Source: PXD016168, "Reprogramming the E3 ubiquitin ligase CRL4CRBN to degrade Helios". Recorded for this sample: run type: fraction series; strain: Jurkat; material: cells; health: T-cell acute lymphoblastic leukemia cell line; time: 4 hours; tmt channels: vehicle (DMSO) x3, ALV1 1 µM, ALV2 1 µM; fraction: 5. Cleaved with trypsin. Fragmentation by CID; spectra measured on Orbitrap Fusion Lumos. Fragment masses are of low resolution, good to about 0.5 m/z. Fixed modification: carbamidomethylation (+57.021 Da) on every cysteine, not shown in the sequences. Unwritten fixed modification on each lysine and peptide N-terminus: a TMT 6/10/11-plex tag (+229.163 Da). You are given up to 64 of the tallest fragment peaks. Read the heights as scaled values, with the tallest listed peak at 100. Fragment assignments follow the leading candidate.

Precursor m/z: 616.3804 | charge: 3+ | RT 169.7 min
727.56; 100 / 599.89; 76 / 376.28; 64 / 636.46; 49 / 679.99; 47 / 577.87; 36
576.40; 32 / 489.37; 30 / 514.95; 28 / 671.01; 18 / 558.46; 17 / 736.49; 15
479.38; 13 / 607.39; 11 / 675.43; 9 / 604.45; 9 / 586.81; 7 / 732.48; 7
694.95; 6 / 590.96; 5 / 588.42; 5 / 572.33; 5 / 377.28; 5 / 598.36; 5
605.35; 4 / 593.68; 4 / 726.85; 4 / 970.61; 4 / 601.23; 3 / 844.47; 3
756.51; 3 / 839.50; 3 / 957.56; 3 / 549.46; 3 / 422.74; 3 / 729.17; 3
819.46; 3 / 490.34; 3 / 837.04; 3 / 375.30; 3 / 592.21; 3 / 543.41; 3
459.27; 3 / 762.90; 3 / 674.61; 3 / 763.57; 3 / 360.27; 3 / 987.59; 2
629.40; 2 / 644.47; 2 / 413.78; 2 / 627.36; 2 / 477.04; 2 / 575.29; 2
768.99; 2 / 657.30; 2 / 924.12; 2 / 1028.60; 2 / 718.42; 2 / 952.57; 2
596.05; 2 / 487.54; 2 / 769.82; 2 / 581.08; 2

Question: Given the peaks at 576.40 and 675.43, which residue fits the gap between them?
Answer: Gap 99.03: valine (V), residue mass 99.07.

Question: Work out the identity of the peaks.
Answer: y1 (376.28) | y2 (489.37) | y3 (576.40) | y4 (675.43) | y5 (732.48) | y6 (819.46) | b6 (844.47) | b7 (957.56) | b7++ (479.38) | b8 (1028.60) | b8++ (514.95) | b11++ (636.46) | b12++ (679.99) | b10-H2O++ (577.87) | b12-H2O++ (671.01) | b13-H2O++ (727.56) | b9++ or y3-H2O (558.46) | y1 13C (377.28) | y2 13C (490.34)

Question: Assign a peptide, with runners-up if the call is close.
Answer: EAVTTLIASGVSIK
Match confidence: high

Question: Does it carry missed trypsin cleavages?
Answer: No site was missed.

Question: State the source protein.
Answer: Calcium-transporting ATPase type 2C member 1 (ATP2C1, P98194), residues 554 to 567.

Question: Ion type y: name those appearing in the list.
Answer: y1, y2, y3, y4, y5 and y6.